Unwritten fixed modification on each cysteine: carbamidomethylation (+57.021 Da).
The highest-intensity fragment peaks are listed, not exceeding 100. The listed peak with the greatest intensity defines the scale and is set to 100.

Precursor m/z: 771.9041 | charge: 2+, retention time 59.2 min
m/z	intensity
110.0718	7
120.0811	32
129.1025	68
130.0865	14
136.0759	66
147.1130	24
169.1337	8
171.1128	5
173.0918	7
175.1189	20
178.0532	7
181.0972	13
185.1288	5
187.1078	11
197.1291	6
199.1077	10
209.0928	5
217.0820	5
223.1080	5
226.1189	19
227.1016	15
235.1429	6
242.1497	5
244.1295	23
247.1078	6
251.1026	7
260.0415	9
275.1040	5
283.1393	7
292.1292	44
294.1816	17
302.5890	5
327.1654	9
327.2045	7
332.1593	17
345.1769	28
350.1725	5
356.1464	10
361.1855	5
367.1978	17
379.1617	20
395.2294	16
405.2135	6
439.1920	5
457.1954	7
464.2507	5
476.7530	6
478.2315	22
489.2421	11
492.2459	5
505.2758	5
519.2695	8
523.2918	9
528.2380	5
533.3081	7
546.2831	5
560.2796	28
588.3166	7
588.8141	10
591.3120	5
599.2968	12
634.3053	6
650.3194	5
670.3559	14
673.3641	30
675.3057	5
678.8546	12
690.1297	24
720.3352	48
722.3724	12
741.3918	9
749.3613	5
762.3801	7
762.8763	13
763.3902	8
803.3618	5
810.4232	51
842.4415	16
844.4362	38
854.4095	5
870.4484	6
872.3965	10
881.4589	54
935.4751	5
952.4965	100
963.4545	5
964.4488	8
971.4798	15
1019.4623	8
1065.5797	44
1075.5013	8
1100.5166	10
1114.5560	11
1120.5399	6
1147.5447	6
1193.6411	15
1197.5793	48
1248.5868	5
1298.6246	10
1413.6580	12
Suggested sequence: VSYQIAAHLAQGER
Confidence in the match: 0.99
Modified residues: none
Molecular formula: C67H107N21O21
Monoisotopic mass: 1541.7950 Da
Error: -0.9 ppm
Explained intensity: 40%
Backbone bonds with an ion: 12 of 13
Source protein: Exuperantia SAM-like domain-containing protein (GEV33_010112, A0A8J6L705)
Species: Tenebrio molitor
Precursor neutral mass: 1541.794 Da
Stretches of unproven order: G12-E13
Labelled peaks: 110.07 (immonium H), 136.08 (immonium Y), 175.12 (y1), 187.11 (b2), 332.16 (b3-H2O), 350.17 (b3), 361.19 (y3), 379.16 (SYQ internal), 405.21 (YQI internal), 476.75 (y9++), 478.23 (b4), 489.24 (y4), 492.25 (SYQI internal), 560.28 (y5), 588.32 (y11-H2O++), 588.81 (y11-NH3++), 591.31 (b5), 673.36 (y6), 678.85 (y12++), 722.37 (y13++), 763.39 (prec-NH3++), 810.42 (y7), 870.45 (b8), 881.46 (y8), 935.48 (y9-NH3), 952.50 (y9), 1065.58 (y10), 1193.64 (y11)
Probably co-isolated: KDTPEETAFQTFK/2 at m/z 771.38, with 147.11 (y1), 244.13 (b2), 294.18 (y2), 345.18 (b3), 395.23 (y3), 523.29 (y4), 670.36 (y5), 741.39 (y6), 842.44 (y7), 872.40 (b8), 971.48 (y8), 1197.58 (y10), 1298.62 (y11), 1413.66 (y12)

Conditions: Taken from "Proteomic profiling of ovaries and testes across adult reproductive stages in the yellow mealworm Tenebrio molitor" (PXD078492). Sampled organism(s): Tenebrio molitor. Digestion protease: trypsin. Mass spectrometer Q Exactive HF, fragmentation HCD.